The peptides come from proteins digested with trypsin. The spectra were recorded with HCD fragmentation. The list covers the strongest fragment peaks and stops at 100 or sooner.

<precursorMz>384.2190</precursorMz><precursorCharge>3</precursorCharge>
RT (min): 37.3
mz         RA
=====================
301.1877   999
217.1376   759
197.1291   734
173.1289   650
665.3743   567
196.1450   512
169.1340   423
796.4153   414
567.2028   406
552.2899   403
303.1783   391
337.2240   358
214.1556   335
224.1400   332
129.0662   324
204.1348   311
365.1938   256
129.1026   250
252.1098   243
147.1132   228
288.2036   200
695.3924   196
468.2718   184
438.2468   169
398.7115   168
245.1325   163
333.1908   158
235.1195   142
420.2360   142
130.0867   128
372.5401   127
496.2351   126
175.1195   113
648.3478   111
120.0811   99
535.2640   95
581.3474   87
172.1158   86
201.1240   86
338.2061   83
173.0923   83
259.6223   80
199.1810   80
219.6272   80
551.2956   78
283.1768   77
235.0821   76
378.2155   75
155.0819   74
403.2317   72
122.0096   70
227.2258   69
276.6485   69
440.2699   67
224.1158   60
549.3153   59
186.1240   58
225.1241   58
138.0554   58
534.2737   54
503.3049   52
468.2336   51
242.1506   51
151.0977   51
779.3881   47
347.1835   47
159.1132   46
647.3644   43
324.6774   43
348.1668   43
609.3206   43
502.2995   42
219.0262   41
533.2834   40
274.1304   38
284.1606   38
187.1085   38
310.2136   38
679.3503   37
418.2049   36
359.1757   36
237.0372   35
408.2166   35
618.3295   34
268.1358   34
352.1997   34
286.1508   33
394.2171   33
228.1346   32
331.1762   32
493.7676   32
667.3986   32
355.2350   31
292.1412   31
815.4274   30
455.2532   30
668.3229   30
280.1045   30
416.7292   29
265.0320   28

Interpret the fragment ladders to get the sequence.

The neutral mass of the precursor (m/z 384.2190, 3+) is 1149.635 Da.

From the C-terminus, the y series, with water plus one proton (19.018) as its origin:
y1 147.1132: +128.0954 = K
y2 204.1348: +57.0216 = G
y3 301.1877: +97.0529 = P
y4 438.2468: +137.0591 = H
y5 552.2899: +114.0431 = N
y6 665.3743: +113.0844 = L/I
y7 796.4153: +131.0410 = M
Last y -> MH+ (whole peptide): 354.23 = a gap (residues unknown)

b ions read from the N-terminal end; the starting point is a proton (1.007):
b2 242.1506: +241.1433 = tentatively L/I + Q, order unknown
b3 355.2350: +113.0844 = L/I

Partial sequence: <gap 241.1433>LMLNHPGK. Read L as L or I.

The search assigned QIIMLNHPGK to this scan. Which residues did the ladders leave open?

241.1433 Da is QI, whose residues add up to 241.143.
Total: 1149.633 Da calculated, 1149.635 Da from the precursor.

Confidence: firm, 99%
Labelled peaks: 129.1026 y1-18 | 130.0867 y1-17 | 147.1132 y1 | 151.0977 y3^2+ | 155.0819 internal PG | 186.1240 y2-18 | 187.1085 y2-17 | 204.1348 y2 | 214.1556 a2 | 217.1376 internal IM-28 | 219.6272 y4^2+ | 224.1158 internal NH-28 | 224.1400 b2-18 | 225.1241 b2-17 | 228.1346 internal LN | 235.1195 internal HP | 242.1506 b2 | 245.1325 internal IM | 252.1098 internal NH | 268.1358 y5-17^2+ | 276.6485 y5^2+ | 283.1768 y3-18 | 284.1606 y3-17 | 292.1412 internal HPG | 301.1877 y3 | 324.6774 y6-17^2+ | 333.1908 y6^2+ | 337.2240 b3-18 | 338.2061 b3-17 | 355.2350 b3 | 359.1757 internal MLN | 365.1938 internal LNH | 378.2155 precursor-18^3+ | 398.7115 y7^2+ | 416.7292 b7-18^2+ | 420.2360 y4-18 | 438.2468 y4 | 455.2532 y8^2+ | 493.7676 b9-18^2+ | 496.2351 internal MLNH | 535.2640 y5-17 | 552.2899 y5 | 581.3474 b5-18 | 648.3478 y6-17 | 665.3743 y6 | 695.3924 b6-18 | 779.3881 y7-17 | 796.4153 y7